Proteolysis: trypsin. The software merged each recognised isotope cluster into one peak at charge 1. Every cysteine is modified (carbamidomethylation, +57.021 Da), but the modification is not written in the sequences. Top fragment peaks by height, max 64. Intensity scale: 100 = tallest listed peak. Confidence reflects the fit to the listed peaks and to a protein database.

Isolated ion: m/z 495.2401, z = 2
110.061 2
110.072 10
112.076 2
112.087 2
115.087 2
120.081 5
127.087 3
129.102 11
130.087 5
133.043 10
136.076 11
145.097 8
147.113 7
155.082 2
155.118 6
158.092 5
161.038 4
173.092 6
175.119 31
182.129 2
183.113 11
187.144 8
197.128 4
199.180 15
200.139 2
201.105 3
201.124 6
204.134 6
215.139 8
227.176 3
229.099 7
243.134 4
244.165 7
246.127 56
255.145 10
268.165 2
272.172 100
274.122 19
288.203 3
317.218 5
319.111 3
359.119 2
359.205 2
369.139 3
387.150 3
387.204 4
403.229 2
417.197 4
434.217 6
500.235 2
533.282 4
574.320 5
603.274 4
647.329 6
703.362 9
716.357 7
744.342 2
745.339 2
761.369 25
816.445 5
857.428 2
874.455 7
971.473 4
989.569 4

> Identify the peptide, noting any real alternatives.
CLITDDPR
Estimated confidence: confident, 99%

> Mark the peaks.
m/z 272.172: y2
m/z 246.127: a2
m/z 175.119: y1
m/z 274.122: b2
m/z 199.180: internal LI-28
m/z 133.043: a1
m/z 255.145: y2-17
m/z 215.139: internal IT
m/z 187.144: internal IT-28
m/z 716.357: y6
m/z 158.092: y1-17
m/z 387.204: b3
m/z 603.274: b5
m/z 197.128: internal IT-18
m/z 227.176: internal LI
m/z 112.087: R-17 immonium

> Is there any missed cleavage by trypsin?
None present.

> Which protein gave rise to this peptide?
Intermembrane lipid transfer protein Vps13 (LOC118268319, A0A9R0EA62, Spodoptera frugiperda), residues 762 to 769; the same sequence is also encoded elsewhere (other genes: 2).

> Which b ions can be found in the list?
b2, b3 and b5.

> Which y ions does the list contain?
y1, y2 and y6.